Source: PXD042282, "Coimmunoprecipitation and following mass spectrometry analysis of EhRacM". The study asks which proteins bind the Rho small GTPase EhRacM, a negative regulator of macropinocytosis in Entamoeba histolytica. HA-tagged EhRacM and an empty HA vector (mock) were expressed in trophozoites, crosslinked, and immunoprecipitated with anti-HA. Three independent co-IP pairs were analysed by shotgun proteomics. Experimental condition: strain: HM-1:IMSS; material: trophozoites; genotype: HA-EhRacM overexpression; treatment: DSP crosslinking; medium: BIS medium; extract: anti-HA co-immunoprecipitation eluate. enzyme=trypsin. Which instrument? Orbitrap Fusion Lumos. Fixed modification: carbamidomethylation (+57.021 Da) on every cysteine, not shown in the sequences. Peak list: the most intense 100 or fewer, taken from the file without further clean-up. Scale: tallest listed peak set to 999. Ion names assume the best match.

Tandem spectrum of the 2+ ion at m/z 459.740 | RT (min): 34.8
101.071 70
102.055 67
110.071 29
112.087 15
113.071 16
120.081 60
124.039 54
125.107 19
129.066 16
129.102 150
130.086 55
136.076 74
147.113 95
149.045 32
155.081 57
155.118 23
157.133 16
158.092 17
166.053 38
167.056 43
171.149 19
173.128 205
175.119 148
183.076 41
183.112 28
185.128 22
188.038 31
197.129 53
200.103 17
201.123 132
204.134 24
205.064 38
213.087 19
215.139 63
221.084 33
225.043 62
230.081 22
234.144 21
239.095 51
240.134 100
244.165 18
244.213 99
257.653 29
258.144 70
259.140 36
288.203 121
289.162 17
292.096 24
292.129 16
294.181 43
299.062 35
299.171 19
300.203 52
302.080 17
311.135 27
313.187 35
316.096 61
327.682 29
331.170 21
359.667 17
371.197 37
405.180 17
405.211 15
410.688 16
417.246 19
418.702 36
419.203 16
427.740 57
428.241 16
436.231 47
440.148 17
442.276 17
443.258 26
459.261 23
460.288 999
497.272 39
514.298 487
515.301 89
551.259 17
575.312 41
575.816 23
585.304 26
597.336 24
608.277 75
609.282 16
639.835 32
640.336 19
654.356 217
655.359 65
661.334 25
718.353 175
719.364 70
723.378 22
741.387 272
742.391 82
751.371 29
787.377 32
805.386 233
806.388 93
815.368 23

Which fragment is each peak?
175.119 → y1 +R
288.203 → y2 +L
417.246 → y3 +E
514.298 → y4 +P
257.653 → y4 2+
661.334 → y5 +M(ox)
331.170 → y5 2+
718.353 → y6 +G
805.386 → y7 +S
201.123 → b2 +LS
258.144 → b3 +G
405.180 → b4 +M(ox)
158.092 → y1-NH3
497.272 → y4-NH3
597.336 → y5-CH4SO
299.171 → y5-CH4SO 2+
654.356 → y6-CH4SO
741.387 → y7-CH4SO
787.377 → y7-H2O
183.112 → b2-H2O
240.134 → b3-H2O
173.128 → a2
427.740 → p-CH4SO 2+
292.096 → int. SGM(ox)
102.055 → E immonium
112.087 → R-NH3 immonium
428.241 → p-CH4SO 2+ iso1
515.301 → y4 iso1
655.359 → y6-CH4SO iso1
742.391 → y7-CH4SO iso1
806.388 → y7 iso1

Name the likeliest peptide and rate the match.
LSGM(ox)PELR, 0.99

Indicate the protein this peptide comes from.
AP-1 complex subunit mu-2, putative (EHI_124460, A0A8U0WP62), residues 204 to 211 (not unique: other genes encoding it, 1).

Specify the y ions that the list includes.
y1, y2, y3, y4, y5, y6 and y7.

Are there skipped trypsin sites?
No, none.

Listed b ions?
b2, b3 and b4.